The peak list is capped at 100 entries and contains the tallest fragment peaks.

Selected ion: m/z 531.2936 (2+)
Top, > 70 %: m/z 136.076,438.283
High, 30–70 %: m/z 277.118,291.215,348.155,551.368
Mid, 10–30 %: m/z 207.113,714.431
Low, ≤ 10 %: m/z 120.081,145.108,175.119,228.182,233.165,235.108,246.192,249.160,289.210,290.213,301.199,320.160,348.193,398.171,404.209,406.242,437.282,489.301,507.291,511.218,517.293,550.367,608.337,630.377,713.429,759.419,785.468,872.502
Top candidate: (ac)-AYAYLFK(itraq4)
Chance of being right: 99%
PTMs: acetylation on the N-terminus and an iTRAQ 4-plex tag on K7
Chemical formula: C51[13C]3H76N9[15N]O12
Mass error: +1.1 ppm
Bonds covered: 5 of 6
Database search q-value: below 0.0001
From protein: Ras-related protein Rab-2A (Rab2a, P53994)
Location: 2-8
Species: Mus musculus
Annotated peaks: 120.081 (immonium F), 136.076 (immonium Y), 145.108 (cleaved tag), 207.113 (internal YA-CO), 235.108 (internal YA), 277.118 (b2), 291.215 (y1), 320.160 (a3), 348.155 (b3), 348.193 (internal AYL), 398.171 (internal YAY), 438.283 (y2), 511.218 (b4), 551.368 (y3), 714.431 (y4), 785.468 (y5)

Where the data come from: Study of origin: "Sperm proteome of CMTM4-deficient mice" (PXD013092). Biological source: Mus musculus. Proteins were cut into peptides with trypsin. The mass spectrometer was Q Exactive.